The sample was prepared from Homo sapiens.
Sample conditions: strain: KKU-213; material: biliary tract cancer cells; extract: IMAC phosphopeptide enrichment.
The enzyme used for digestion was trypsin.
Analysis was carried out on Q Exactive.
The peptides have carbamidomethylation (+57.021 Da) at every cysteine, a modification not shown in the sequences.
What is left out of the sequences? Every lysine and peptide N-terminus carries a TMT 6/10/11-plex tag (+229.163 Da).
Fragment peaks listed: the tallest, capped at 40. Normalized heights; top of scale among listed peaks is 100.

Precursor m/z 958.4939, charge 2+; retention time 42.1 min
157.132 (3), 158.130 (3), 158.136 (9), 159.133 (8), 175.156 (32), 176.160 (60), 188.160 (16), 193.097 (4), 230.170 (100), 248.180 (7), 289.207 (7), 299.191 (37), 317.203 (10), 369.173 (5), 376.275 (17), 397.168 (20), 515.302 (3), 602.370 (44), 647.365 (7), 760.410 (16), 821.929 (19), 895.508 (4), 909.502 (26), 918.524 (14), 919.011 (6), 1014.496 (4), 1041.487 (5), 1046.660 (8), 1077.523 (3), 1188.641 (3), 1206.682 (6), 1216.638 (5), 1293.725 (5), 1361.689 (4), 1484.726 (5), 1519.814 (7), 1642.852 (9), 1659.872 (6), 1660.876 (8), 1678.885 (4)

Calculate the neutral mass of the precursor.
(m/z − 1.00728) × 2 = 1914.973 Da.

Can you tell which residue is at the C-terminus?
The residue is lysine (K).

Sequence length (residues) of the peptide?
The peptide has 10 residues.

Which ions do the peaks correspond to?
376.275 y1, 602.370 y3, 1046.660 y5, 1206.682 y6, 1293.725 y7, 647.365 y7^2, 1519.814 y9, 760.410 y9^2, 397.168 b1, 1216.638 b7-H3PO4, 369.173 a1, 909.502 parent-H3PO4^2, 230.170 whole tag

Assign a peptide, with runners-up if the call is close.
{"S(ph)PESCSKPEK": 0.99}

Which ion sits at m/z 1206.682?
Peak at m/z 1206.682, assigned y6: the last 6 residues (CSKPEK), charge 1+.

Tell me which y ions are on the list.
y1, y3, y5, y6, y7 and y9.

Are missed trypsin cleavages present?
None present.